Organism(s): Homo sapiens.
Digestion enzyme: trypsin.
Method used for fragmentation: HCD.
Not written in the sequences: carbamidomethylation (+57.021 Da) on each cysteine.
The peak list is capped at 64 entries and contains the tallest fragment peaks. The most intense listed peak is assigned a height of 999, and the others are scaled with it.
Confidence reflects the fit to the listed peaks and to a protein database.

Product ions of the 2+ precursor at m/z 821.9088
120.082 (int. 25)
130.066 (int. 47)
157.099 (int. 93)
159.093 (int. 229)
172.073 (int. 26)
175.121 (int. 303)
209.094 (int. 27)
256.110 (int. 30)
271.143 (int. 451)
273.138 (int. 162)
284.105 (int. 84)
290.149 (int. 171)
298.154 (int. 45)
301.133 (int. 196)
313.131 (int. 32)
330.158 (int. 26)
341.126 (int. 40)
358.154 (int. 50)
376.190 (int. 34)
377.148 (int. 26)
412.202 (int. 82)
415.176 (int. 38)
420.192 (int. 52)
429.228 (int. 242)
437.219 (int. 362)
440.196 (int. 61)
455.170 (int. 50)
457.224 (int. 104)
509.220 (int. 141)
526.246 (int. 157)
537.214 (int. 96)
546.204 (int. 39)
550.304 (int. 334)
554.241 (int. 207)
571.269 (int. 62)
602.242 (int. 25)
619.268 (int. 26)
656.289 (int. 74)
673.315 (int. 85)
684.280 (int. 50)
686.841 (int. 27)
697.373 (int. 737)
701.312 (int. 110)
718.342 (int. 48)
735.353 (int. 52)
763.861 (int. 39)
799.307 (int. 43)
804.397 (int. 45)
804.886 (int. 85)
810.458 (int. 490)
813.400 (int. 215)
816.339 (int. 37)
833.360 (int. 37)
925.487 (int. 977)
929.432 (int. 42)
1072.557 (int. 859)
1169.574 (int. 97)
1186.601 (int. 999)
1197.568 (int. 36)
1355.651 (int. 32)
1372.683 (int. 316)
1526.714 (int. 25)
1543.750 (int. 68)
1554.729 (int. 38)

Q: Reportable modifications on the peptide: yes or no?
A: No modification to report.

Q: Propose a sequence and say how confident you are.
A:
  VGNWNFDIFLFDR (firm, 99%)

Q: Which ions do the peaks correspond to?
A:
120.082  imm F
157.099  b2
159.093  imm W
172.073  int GN
175.121  y1
271.143  b3
273.138  int NW-CO
290.149  y2
301.133  int NW
358.154  int GNW
376.190  int FDI
377.148  int NFD
415.176  int NWN
420.192  y3-NH3
429.228  a4
437.219  y3
440.196  b4-NH3
457.224  b4
550.304  y4
554.241  b5-NH3
571.269  b5
686.841  y10^2+
697.373  y5
701.312  b6-NH3
718.342  b6
735.353  y11-NH3^2+
763.861  y12-NH3^2+
810.458  y6
813.400  parent-NH3^2+
816.339  b7-NH3
833.360  b7
925.487  y7
929.432  b8-NH3
1072.557  y8
1169.574  y9-NH3
1186.601  y9
1355.651  y10-NH3
1372.683  y10
1526.714  y12-NH3
1543.750  y12

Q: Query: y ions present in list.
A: y1, y2, y3, y4, y5, y6, y7, y8, y9, y10 and y12.

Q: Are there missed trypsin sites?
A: None.

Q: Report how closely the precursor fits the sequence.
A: The calculated m/z comes out at 821.9043, for an error of +5.5 ppm.

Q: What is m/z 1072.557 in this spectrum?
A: For m/z 1072.557, the assignment is y8: the last 8 residues (FDIFLFDR), charge 1+.